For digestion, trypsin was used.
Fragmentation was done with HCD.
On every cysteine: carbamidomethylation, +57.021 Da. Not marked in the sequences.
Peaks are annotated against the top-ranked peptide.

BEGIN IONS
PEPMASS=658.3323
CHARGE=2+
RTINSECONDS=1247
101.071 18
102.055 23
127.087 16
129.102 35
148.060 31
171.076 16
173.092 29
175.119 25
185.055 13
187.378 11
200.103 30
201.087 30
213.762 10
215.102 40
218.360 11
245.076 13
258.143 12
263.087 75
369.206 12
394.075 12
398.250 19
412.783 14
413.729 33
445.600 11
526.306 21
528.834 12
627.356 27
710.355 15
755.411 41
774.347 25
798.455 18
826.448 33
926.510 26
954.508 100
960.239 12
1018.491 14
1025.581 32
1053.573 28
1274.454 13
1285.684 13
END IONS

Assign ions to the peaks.
- y1 +E, 148.060
- y2 +D, 263.087
- b3 +RLQ, 398.250
- b4 +Q, 526.306
- b5 +T, 627.356
- b6 +Q, 755.411
- b7 +A, 826.448
- b7²⁺, 413.729
- b8 +Q, 954.508
- b9 +V, 1053.573
- y2-H2O, 245.076
- b6-H2O²⁺, 369.206
- a7, 798.455
- a8, 926.510
- a9, 1025.581
- internal QA, 200.103
- internal VD, 215.102
- Imm-Q, 101.071
- Imm-E, 102.055

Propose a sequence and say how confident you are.
RLQQTQAQVDE - very strong

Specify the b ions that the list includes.
b3, b4, b5, b6, b7, b8 and b9.

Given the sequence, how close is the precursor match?
The deviation from the calculated m/z of 658.3337 is -2.1 ppm.